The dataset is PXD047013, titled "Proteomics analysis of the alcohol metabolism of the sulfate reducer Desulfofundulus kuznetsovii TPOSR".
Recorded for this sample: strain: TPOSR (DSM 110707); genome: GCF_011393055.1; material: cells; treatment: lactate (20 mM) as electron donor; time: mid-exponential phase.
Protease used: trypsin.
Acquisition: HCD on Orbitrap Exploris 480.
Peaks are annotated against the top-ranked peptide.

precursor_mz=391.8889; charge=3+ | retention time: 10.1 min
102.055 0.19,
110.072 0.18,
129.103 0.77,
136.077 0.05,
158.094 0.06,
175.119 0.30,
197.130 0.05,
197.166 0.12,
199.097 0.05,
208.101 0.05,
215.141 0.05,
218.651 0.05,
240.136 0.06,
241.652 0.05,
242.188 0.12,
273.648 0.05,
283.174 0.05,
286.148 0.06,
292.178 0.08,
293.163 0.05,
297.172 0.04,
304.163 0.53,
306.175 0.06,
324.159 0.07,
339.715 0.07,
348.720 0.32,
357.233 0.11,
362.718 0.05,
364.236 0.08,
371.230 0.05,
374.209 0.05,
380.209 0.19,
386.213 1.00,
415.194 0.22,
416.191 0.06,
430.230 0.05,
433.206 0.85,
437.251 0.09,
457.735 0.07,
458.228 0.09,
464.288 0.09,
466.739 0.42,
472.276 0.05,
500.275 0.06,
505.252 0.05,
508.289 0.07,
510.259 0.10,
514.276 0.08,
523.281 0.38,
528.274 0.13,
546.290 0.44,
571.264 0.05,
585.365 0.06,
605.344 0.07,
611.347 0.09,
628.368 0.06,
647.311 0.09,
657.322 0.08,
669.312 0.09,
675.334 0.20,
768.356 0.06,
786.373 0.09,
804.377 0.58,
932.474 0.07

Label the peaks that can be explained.
386.213 precursor-NH3(3+); 433.206 y3; 804.377 y6; 304.163 y2; 546.290 y4; 466.739 y7(2+); 523.281 y8(2+); 175.119 y1; 415.194 y3-H2O; 675.334 y5; 102.055 imm E; 242.188 b2; 611.347 b5-NH3; 458.228 y7-NH3(2+); 786.373 y6-H2O; 657.322 y5-H2O; 514.276 y8-H2O(2+); 457.735 y7-H2O(2+); 932.474 y7; 306.175 b5-NH3(2+); 158.094 y1-NH3; 628.368 b5; 500.275 b8(2+); 273.648 y4(2+); 371.230 b6(2+); 208.101 y3-H2O(2+); 362.718 b6-NH3(2+); 241.652 b4-NH3(2+)

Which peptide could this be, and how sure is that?
KIKEELEER
Posterior probability: 0.99

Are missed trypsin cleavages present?
Missed cleavage count: 2; located after K1 and K3.

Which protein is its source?
precorrin-2 dehydrogenase (SAMN02745219_03065, A0A1M6L6T5, Desulfofundulus thermosubterraneus), residues 139 to 147.